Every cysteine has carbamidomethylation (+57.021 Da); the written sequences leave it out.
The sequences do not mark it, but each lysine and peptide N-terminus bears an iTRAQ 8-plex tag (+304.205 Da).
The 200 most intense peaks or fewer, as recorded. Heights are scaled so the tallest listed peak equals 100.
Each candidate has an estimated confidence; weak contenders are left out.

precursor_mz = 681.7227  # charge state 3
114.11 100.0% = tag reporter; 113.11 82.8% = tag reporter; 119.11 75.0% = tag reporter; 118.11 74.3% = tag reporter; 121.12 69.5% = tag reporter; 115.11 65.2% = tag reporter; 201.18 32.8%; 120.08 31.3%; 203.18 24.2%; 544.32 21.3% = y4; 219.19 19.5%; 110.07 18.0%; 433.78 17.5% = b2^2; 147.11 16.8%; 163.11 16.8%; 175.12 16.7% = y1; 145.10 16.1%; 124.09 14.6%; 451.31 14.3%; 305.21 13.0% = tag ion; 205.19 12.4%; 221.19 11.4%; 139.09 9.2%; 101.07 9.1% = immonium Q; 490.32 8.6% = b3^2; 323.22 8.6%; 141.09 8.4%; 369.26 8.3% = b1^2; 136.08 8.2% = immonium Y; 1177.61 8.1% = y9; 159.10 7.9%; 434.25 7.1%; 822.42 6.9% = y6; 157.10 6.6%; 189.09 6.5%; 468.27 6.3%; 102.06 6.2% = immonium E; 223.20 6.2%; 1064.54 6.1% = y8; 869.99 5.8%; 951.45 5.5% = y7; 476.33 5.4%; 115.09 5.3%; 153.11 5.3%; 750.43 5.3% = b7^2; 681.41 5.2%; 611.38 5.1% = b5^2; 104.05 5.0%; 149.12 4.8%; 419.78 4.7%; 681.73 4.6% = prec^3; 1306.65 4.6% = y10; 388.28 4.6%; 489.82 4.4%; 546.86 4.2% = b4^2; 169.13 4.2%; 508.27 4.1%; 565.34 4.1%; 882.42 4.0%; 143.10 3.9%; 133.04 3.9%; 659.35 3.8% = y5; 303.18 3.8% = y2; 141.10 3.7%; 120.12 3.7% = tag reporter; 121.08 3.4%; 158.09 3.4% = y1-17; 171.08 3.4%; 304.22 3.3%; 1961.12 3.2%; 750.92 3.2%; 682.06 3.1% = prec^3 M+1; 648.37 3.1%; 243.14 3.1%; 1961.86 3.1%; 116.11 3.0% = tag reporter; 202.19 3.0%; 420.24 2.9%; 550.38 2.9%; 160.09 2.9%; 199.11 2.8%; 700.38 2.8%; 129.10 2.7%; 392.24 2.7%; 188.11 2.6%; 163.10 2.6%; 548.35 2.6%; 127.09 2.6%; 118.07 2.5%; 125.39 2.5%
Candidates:
1. KELLEYDLQQR - 0.99
Modifications: only the fixed ones
Formula: C77[13C]14H151N23[15N]2O27
Intensity explained: 60%
Cleavages seen: 9 of 10
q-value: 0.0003
Precursor neutral mass: 2042.146 Da
Residues whose order the peaks leave open: L8-Q9

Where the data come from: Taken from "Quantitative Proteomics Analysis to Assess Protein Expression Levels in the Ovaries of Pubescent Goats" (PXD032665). The biological source of the sample is Capra hircus. Proteolytic enzyme: trypsin. Acquisition was done on Q Exactive HF.